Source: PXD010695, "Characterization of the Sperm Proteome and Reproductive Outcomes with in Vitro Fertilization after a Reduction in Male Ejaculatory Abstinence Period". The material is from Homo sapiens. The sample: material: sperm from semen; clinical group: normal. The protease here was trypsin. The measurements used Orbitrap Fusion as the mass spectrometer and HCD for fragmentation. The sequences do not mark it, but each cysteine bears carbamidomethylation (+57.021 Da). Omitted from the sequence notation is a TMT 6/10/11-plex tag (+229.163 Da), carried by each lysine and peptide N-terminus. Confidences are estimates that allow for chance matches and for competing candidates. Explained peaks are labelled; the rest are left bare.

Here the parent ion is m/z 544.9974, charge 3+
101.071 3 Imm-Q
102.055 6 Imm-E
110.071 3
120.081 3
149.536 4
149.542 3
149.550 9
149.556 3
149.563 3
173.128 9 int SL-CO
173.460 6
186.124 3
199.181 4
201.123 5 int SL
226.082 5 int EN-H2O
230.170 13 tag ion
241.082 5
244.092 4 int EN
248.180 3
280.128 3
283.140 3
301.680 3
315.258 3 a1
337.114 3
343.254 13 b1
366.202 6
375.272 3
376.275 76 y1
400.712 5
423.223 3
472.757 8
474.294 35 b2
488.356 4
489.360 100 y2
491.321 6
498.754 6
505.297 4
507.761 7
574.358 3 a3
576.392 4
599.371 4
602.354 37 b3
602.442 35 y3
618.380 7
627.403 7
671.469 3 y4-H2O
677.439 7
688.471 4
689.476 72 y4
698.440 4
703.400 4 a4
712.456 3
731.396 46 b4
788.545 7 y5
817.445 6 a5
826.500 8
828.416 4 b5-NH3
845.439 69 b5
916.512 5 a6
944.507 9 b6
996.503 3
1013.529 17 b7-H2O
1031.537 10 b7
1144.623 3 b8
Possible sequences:
  IMQENVSLIK, probability 0.99
Matched intensity: 79%
Bonds covered: 9 of 9
Taxon: Homo sapiens
Neutral mass: 1631.970 Da
Order taken from the database: none